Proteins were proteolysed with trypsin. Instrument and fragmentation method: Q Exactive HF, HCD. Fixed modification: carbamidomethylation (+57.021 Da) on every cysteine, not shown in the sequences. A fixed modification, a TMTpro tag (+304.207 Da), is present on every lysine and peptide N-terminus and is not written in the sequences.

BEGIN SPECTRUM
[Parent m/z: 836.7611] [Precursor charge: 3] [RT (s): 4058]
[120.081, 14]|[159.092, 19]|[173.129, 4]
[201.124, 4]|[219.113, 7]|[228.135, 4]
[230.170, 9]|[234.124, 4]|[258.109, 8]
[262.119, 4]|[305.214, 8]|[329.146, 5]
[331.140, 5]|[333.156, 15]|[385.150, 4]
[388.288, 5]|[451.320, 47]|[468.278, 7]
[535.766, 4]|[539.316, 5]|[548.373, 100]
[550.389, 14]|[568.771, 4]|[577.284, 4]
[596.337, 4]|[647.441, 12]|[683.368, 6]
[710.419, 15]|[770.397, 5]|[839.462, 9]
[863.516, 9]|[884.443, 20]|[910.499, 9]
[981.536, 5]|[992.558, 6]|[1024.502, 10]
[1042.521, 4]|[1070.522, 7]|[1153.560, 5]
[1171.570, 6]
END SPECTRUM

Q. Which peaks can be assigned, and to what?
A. y(1) +K (451.320); y(2) +V (550.389); y(3) +C (710.419); y(4) +E (839.462); y(5) +A (910.499); y(6) +A (981.536); b(1) +Y (468.278); b(2) +A (539.316); b(3) +G (596.337); b(4) +S (683.368); b(5) +S (770.397); b(6) +N (884.443); b(7) +W (1070.522); b(8) +T (1171.570); b(8)-18 (1153.560); a(7) (1042.521); internal TV-28 (173.129); internal TV (201.124); internal VQ (228.135); internal QE (258.109); internal QEA (329.146); imm. W (159.092); intact tag (305.214)

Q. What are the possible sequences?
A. YAGSSNWTVQEAAECVK
ID confidence: 0.99
Runners-up: none found

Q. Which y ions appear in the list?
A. y1, y2, y3, y4, y5 and y6.

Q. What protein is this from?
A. Enoyl-[acyl-carrier-protein] reductase [NADH], chloroplastic (MOD1, Q9SLA8), residues 184 to 200; number of other genes with the same peptide: 1.

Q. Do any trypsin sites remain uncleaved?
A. Zero.

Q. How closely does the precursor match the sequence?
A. theoretical_mz=836.7610; error=+0.1 ppm.